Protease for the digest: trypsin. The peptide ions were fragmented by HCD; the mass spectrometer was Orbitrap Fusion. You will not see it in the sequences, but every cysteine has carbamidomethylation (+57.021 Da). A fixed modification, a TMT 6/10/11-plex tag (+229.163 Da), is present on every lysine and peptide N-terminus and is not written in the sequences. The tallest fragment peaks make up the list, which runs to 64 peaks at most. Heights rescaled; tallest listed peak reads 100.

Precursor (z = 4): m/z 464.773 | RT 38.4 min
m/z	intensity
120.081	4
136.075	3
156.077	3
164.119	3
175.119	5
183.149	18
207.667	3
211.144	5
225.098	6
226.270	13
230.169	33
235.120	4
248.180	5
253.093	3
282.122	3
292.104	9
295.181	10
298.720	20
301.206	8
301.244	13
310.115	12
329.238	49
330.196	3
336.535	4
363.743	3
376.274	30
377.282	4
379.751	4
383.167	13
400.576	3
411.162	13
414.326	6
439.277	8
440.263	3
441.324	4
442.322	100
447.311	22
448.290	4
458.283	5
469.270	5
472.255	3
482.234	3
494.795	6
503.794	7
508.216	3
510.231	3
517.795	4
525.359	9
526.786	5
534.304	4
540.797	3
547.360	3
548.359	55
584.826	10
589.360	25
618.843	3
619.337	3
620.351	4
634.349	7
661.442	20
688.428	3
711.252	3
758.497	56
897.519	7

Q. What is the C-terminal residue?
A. K = lysine.

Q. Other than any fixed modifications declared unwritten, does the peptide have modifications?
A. Yes, this peptide has oxidation on M3.

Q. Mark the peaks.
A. 183.149 internal-PI-CO, 211.144 internal-PI, 225.098 internal-DH-CO, 230.169 intact tag, 235.120 internal-HP, 253.093 internal-DH, 301.244 a1, 310.115 internal-GDH, 329.238 b1, 376.274 y1, 379.751 y5++, 411.162 internal-TGDH, 414.326 a2, 439.277 y6-H2O++, 442.322 b2, 447.311 y2, 472.255 y11+++, 525.359 b3-CH4SO, 534.304 y8++, 548.359 y3, 584.826 y9++, 589.360 b3, 661.442 y4, 688.428 b4, 758.497 y5, 897.519 b7-CH4SO

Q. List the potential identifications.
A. VIM[Oxidation]VTGDHPITAK [99%]

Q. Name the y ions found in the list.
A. y1, y2, y3, y4, y5, y8, y9 and y11.